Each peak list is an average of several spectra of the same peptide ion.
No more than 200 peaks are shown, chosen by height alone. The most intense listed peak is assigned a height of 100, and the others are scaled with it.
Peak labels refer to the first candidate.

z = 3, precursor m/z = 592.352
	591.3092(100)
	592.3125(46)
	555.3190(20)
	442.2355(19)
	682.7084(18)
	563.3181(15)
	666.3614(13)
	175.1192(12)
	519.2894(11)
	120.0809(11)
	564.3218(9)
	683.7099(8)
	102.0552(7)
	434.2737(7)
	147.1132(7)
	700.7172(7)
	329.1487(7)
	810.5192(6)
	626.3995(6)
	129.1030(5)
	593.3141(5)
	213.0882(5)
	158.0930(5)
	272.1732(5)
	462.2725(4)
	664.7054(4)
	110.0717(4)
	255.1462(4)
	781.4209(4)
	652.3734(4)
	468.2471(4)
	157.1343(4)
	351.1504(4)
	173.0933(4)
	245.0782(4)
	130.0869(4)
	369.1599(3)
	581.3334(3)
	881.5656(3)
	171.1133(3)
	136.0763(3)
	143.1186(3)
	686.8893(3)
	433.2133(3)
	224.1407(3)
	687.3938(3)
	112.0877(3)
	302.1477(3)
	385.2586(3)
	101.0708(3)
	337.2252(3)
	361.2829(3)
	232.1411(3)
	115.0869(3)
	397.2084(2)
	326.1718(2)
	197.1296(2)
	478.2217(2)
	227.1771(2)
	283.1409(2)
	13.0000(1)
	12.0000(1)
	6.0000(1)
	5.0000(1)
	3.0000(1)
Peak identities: y1 at 175.1192 | y2 at 272.1732 | y3 at 385.2586 | y5 at 626.3995 | y7 at 810.5192 | y8 at 881.5656 | b2 at 213.0882 | b3 at 326.1718 | b4 at 397.2084 | b5 at 468.2471 | b6 at 581.3334 | b7 at 652.3734 | b8 at 781.4209 | y1-NH3 at 158.0930 | y2-NH3 at 255.1462 | b6-H2O at 563.3181 | imm. Q at 101.0708 | imm. E at 102.0552 | imm. R-NH3 at 112.0877 | b6-H2O M+1 at 564.3218
Possible identities:
- PDIAALAELAALQLLPR, probability 99%
Mods: none
Theoretical neutral mass: 1774.0353 Da
Share of listed intensity explained: 23%
Backbone bonds with an ion: 13 of 16
Protein: Lysine-sensitive aspartokinase 3 (lysC, P08660)
Location: 157-173
Species: Escherichia coli
Order not fixed by the main ion series: P1-D2, A11-L12, Q13-L14

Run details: Taxonomy: Escherichia coli. Fragmentation type: HCD.